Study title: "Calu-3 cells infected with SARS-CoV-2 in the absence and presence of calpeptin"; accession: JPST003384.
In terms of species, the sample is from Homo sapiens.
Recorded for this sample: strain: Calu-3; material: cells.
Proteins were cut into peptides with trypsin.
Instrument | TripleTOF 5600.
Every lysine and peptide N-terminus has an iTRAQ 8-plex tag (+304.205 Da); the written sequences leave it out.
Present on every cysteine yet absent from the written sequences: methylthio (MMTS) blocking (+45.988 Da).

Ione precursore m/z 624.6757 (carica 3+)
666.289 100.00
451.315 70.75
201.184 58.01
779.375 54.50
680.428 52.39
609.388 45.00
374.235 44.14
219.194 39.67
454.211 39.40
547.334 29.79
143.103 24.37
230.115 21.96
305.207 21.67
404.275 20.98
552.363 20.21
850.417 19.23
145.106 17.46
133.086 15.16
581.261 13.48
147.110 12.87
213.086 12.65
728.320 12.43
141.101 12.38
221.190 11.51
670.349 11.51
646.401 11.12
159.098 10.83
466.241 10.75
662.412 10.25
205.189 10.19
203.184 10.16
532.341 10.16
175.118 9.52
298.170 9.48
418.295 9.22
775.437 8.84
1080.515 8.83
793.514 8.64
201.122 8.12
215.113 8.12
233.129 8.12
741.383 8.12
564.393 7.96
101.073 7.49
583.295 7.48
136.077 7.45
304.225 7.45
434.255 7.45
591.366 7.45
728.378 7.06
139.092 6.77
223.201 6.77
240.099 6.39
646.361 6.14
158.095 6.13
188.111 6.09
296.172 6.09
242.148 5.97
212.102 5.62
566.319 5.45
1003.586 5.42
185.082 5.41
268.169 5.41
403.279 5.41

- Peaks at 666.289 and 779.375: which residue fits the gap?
  Spacing 113.086 -> leucine or isoleucine (L/I), residue mass 113.084.

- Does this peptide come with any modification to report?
  No, nothing to report.

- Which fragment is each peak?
  101.07 -> immonium Q; 212.10 -> int(TQ-18); 213.09 -> int(PD); 230.12 -> int(TQ); 242.15 -> int(QL); 268.17 -> y2-17(2+); 451.32 -> y1; 454.21 -> b1; 547.33 -> y8(2+); 552.36 -> y2; 591.37 -> y3-18; 609.39 -> y3; 662.41 -> y4-18; 666.29 -> b3; 680.43 -> y4; 779.38 -> b4; 793.51 -> y5; 850.42 -> b5

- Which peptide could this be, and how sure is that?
    CPDIATQLAGTK [very high]

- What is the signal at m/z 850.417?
  The signal at m/z 850.417 is annotated b5: the first 5 residues (CPDIA), charge 1+.

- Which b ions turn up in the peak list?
  b1, b3, b4 and b5.